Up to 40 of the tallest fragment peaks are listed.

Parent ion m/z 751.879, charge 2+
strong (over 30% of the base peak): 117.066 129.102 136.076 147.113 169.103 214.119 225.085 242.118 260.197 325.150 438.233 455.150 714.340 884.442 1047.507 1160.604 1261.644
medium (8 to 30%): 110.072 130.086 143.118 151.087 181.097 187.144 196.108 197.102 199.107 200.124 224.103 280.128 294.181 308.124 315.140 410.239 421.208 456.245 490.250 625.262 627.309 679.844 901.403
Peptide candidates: {"[+57.0215]-SPTLYGISHDDLK": "probable, 85%", "other": "unlikely, 15%"}
PTMs: carbamidomethylation on the N-terminus; Chemical formula: C66H103N17O23; Calculated monoisotopic mass: 1501.7413 Da; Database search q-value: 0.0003; Organism: Homo sapiens; Order not fixed by the main ion series: G6-I7
Assignments: 110.072 -> H immonium; 117.066 -> a1; 129.102 -> y1-H2O; 130.086 -> y1-NH3; 136.076 -> Y immonium; 147.113 -> y1; 181.097 -> int PT-H2O; 199.107 -> int PT; 214.119 -> a2; 224.103 -> b2-H2O; 260.197 -> y2; 325.150 -> b3-H2O; 421.208 -> int YGIS; 438.233 -> b4-H2O; 455.150 -> int SHDD; 456.245 -> b4; 490.250 -> y4; 627.309 -> y5; 679.844 -> y12 2+; 714.340 -> y6; 884.442 -> y8; 1047.507 -> y9; 1160.604 -> y10; 1261.644 -> y11

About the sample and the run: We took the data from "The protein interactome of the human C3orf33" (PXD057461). The sample was sourced from Homo sapiens. Conditions of this sample: strain: U2OS; material: cells; genotype: stable expression of 3xFlag-tagged C3orf33; treatment: anti-Flag affinity purification; medium: DMEM high glucose with 10% FBS; extract: anti-Flag bead eluate (3xFlag peptide competition). The protease here was trypsin. These spectra were measured on Q Exactive.